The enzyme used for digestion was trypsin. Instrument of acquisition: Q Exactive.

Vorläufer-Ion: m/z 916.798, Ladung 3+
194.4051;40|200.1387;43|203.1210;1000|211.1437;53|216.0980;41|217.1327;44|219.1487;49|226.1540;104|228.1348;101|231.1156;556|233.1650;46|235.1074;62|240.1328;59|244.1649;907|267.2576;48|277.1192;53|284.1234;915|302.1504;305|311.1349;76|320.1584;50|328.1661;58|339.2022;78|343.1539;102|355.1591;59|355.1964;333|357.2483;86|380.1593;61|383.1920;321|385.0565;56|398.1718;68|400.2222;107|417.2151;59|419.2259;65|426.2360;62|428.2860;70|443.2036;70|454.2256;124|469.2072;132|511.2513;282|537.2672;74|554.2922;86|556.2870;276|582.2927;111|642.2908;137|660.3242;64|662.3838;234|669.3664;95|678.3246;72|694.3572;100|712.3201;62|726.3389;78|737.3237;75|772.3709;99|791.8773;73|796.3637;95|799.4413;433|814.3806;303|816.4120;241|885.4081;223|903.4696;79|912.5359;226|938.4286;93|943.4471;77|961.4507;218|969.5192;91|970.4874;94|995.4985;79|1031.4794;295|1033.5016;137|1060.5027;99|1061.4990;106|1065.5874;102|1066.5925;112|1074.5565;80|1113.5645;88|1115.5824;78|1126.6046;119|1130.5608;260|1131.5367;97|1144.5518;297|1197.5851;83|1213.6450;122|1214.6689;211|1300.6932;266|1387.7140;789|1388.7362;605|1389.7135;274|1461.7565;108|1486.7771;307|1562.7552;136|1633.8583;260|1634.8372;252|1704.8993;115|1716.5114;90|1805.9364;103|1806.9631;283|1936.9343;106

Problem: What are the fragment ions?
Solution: y2+ +PK = 244.1649; y3+ +L = 357.2483; y4+ +A = 428.2860; y6+ +SF = 662.3838; y7+ +H = 799.4413; y7++ = 400.2222; y8+ +L = 912.5359; y10+ +DV = 1126.6046; y11+ +S = 1213.6450; y12+ +S = 1300.6932; y13+ +S = 1387.7140; y13++ = 694.3572; y14+ +V = 1486.7771; y15+ +F = 1633.8583; y16+ +A = 1704.8993; y17+ +T = 1805.9364; y17++ = 903.4696; y23+++ = 816.4120; b2+ +MV = 231.1156; b3+ +A = 302.1504; b9+ = 943.4471; y2-H2O+ = 226.1540; y21-NH3++ = 1131.5367; a2+ = 203.1210; int APA = 240.1328; int PAD = 284.1234; int TAF = 320.1584; int VAPA = 339.2022; int APAD = 355.1591; int PADV = 383.1920; int TAFV = 419.2259; int HSFA = 443.2036; int PADVQ = 511.2513; int PADVQM = 642.2908

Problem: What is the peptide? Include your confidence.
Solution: MVAPADVQMTAFVSSSDVLHSFALPK, 99%